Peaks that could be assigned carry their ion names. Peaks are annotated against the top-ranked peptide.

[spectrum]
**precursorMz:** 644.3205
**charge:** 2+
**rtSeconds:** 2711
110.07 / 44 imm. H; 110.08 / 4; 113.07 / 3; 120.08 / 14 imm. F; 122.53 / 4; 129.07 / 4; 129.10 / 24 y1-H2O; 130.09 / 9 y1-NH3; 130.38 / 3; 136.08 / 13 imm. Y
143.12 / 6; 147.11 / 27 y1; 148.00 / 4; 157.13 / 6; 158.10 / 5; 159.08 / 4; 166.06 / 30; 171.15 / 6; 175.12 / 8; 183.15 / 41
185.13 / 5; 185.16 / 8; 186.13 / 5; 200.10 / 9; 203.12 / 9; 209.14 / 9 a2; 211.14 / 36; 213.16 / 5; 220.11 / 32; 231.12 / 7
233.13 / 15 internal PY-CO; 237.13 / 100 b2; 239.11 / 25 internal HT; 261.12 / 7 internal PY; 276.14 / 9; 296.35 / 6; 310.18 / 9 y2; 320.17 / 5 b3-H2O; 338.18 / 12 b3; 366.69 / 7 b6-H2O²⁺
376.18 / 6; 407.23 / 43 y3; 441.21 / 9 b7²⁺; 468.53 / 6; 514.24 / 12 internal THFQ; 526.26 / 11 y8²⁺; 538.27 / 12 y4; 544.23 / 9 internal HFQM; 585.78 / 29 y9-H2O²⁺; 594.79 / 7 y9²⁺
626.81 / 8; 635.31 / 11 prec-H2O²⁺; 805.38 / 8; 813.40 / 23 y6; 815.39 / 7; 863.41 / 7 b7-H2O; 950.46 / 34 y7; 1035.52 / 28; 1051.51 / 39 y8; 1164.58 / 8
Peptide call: VHTHFQMPYK
P(correct): 99%
Alternative assignments: nothing close
PTMs: none; Elemental formula: C60H86N16O14S; Calculated mass: 1286.6230 Da; Error: +2.7 ppm; Bond coverage: 8 of 9; Source protein: Dihydropyrimidinase-related protein 3 (DPYSL3, Q14195); Residues: 72-81; Protein's organism: Homo sapiens; Precursor neutral mass: 1286.626 Da; Order not shown by the fragments: F5-Q6

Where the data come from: Material from Homo sapiens was analysed. Method used for fragmentation: HCD.